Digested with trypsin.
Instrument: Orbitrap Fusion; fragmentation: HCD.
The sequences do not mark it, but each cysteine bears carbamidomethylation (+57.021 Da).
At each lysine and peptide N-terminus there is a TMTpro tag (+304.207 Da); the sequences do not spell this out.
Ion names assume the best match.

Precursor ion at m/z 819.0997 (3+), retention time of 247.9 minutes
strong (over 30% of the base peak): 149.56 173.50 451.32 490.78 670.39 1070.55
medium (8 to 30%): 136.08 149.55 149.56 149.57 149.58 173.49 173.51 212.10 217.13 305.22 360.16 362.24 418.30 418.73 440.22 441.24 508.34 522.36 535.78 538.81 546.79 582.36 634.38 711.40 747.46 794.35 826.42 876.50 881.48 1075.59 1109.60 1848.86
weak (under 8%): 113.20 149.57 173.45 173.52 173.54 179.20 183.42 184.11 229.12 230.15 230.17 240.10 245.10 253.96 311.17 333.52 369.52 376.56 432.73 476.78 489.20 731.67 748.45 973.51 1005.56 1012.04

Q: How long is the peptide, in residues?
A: 16 residues.

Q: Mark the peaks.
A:
451.32	y1 +K
582.36	y2 +M
711.40	y3 +E
826.42	y4 +D
973.51	y5 +F
1070.55	y6 +P
535.78	y6^2
362.24	b1 +G
670.39	b4 +PPN
881.48	b6 +PN
1109.60	b8 +VE
311.17	internal PNV
360.16	internal PFD
440.22	internal PNVE
489.20	internal PFDE
136.08	immonium Y
305.22	cleaved tag

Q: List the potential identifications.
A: GPPNPNVEYIPFDEMK
Chance of being right: 0.99
Likely co-fragmented peptide: DLTLEQAYSYTVENAK, 3+, precursor 818.44. Ions: y2 522.36, b3 634.38, b4 747.46, b5 876.50, b7 1075.59